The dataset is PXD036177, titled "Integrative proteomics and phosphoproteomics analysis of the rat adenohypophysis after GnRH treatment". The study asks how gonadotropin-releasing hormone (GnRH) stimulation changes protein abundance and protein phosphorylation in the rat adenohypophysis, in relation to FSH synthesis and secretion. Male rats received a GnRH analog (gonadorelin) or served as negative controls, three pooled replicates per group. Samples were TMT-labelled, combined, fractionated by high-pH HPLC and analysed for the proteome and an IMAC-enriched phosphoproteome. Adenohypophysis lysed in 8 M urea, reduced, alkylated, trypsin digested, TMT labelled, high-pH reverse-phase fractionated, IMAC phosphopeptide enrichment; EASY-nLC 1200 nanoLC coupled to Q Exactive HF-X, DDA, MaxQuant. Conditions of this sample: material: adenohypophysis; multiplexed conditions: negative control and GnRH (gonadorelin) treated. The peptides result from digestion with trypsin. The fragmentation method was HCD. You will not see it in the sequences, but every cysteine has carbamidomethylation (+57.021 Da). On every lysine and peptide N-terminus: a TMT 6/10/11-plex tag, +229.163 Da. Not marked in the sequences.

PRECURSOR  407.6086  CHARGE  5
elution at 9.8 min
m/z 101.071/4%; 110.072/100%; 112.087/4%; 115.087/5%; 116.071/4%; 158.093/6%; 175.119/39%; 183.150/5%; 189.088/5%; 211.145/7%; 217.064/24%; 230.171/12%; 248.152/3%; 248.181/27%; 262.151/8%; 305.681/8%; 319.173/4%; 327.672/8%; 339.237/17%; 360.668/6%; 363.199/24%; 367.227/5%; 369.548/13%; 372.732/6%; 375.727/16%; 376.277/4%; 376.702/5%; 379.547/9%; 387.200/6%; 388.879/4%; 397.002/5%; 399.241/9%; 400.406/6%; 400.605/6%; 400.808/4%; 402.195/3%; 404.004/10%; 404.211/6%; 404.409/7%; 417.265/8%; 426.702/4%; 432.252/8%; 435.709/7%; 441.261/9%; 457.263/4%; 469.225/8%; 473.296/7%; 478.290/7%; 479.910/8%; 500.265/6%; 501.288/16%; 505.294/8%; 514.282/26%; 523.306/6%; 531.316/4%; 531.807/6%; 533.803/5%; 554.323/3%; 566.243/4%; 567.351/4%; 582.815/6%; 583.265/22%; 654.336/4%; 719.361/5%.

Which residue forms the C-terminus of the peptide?
That is arginine (R).

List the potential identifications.
MAVRPQDHSEGPHTSR (0.99)

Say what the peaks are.
y1 (175.119), y2 (262.151), y3 (363.199), y4 (500.265), y6 (654.336), y6++ (327.672), y8++ (435.709), b2 (432.252), b3 (531.316), b7++ (514.282), b8++ (582.815), b8+++ (388.879), b11++ (719.361), b11+++ (479.910), y1-NH3 (158.093), y8-H2O++ (426.702), precursor-H2O^5 (404.004), precursor-NH3^5 (404.211), internal TS (189.088), imm Q (101.071), imm H (110.072), imm R-NH3 (112.087), tag ion (230.171), precursor-NH3^5 isotope (404.409)